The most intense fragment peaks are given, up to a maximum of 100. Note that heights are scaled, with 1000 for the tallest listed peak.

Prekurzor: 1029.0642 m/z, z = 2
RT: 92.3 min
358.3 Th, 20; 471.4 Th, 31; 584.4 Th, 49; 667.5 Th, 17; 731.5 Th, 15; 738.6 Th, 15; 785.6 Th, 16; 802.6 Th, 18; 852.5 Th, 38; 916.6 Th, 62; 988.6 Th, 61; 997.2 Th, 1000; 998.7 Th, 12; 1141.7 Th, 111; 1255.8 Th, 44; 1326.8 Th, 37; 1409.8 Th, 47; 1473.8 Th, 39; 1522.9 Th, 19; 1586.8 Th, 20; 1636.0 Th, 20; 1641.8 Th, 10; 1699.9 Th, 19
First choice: (+229.16)-QLIM(+15.99)ANPQMQQLIQR
Estimated probability: 99%
Monoisotopic mass: 2056.1124 Da
Bonds covered: 6 of 14
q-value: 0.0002
Order not fixed by the main ion series: N6-L12, I13-R15
Labelled peaks: 358.3 is b1 | 471.4 is b2 | 584.4 is b3 | 731.5 is b4 | 802.6 is b5 | 1141.7 is y9 or b8 | 1326.8 is y11 | 1473.8 is y12 | 1586.8 is y13 | 1641.8 is b12 | 1699.9 is y14

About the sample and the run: The sample derives from Homo sapiens. Conditions of this sample: run type: fraction series; strain: Jurkat; material: cells; health: T-cell acute lymphoblastic leukemia cell line; time: 4 hours; tmt channels: vehicle (DMSO) x3, ALV1 1 µM, ALV2 1 µM; fraction: 23. Protein cleavage by trypsin. Which instrument and fragmentation? Orbitrap Fusion Lumos and CID. Fragment masses are of low resolution, good to about 0.5 m/z.